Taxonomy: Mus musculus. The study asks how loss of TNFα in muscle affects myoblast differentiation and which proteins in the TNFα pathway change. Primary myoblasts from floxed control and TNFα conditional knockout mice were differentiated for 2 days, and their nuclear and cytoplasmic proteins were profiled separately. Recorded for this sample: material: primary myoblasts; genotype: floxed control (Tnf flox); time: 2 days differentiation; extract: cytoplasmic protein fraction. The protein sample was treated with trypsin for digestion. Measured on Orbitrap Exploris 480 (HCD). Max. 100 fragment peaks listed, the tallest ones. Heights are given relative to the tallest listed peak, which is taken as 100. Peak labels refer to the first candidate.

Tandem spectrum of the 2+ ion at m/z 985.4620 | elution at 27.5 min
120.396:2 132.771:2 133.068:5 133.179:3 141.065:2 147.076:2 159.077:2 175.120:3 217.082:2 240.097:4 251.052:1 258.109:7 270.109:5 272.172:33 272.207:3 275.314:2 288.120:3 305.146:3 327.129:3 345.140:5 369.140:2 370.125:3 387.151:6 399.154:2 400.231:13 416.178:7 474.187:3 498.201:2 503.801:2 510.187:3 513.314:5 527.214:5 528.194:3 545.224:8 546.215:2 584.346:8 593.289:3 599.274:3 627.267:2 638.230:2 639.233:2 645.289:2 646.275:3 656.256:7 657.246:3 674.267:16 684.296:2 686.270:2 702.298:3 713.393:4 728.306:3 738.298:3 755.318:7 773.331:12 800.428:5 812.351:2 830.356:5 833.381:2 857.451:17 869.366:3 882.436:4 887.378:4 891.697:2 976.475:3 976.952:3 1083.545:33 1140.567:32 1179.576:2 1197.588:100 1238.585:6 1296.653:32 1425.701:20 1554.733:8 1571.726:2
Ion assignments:
ion	m/z
y12	1197.588
y10	1083.545
y2	272.172
y11	1140.567
y13	1296.653
y14	1425.701
y8	857.451
b6	674.267
y3	400.231
b7	773.331
y15	1554.733
b5	545.224
y5	584.346
int EQ	258.109
b6-18	656.256
b4	416.178
b7-18	755.318
int EQE	387.151
y4	513.314
b5-18	527.214
b3-18	270.109
y7	800.428
int SEQ	345.140
b8	830.356
b9	887.378
int EQ-18	240.097
y6	713.393
b9-18	869.366
int SEQE	474.187
b5-17	528.194
precursor-17(2+)	976.952
int SEQ-18	327.129
b3	288.120
y1	175.120
b6-17	657.246
int EQE-18	369.140
y12-18	1179.576
b8-18	812.351
b2	159.077
b4-17	399.154
b2-18	141.065
int SE	217.082
Potential peptides:
1. ASEQEEVGGPEGSEALQPR (confident, 99%)
Molecular formula: C80H128N24O34
Error: +3.5 ppm
Share of listed intensity explained: 84%
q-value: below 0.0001
Protein's organism: Mus musculus
Order taken from the database: A1-S2, P10-E11